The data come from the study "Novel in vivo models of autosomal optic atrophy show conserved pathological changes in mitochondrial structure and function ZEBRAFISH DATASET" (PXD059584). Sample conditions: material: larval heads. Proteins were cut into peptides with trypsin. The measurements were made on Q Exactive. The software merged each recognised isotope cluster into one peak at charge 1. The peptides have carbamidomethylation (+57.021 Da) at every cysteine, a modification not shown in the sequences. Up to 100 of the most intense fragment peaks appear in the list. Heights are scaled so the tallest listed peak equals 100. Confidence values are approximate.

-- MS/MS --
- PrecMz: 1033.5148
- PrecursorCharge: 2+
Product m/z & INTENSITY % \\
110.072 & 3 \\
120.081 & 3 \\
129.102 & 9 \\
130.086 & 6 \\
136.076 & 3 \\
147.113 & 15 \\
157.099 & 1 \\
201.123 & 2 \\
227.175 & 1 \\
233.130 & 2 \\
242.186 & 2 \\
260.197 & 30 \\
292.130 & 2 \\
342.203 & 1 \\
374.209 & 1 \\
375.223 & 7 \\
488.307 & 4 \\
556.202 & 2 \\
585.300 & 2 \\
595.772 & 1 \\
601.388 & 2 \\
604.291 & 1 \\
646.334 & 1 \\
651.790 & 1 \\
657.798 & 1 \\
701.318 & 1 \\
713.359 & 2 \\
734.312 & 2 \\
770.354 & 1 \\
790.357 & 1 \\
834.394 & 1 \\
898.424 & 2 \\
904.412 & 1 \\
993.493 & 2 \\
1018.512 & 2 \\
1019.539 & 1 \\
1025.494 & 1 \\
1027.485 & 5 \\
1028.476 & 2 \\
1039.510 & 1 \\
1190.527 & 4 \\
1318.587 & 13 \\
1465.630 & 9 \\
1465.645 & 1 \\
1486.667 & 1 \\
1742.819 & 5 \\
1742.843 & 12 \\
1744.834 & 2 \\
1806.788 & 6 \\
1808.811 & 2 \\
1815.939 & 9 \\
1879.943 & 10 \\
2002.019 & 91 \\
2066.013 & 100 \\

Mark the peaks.
147.113 [y1 +K], 260.197 [y2 +I], 375.223 [y3 +D], 488.307 [y4 +L], 601.388 [y5 +L], 1879.943 [y15], 585.300 [b5], 713.359 [b6 +Q], 898.424 [b8 +GQ], 1027.485 [b9 +E], 1190.527 [b10 +Y], 595.772 [b10²⁺], 1318.587 [b11 +Q], 1465.645 [b12 +M(+15.99)], 129.102 [y1-H2O], 130.086 [y1-NH3], 242.186 [y2-H2O], 1742.819 [b15-CH4SO], 2066.013 [p], 342.203 [internal-LLD], 374.209 [internal-M(+15.99)LL], 136.076 [imm Y]

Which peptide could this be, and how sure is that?
ADLERQGQEYQM(+15.99)LLDIK
Reliability: high, 99%

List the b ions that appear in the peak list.
b5, b6, b8, b9, b10, b11 and b12.

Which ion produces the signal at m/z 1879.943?
That peak, m/z 1879.943, is y15: the last 15 residues (LERQGQEYQMLLDIK), charge 1+.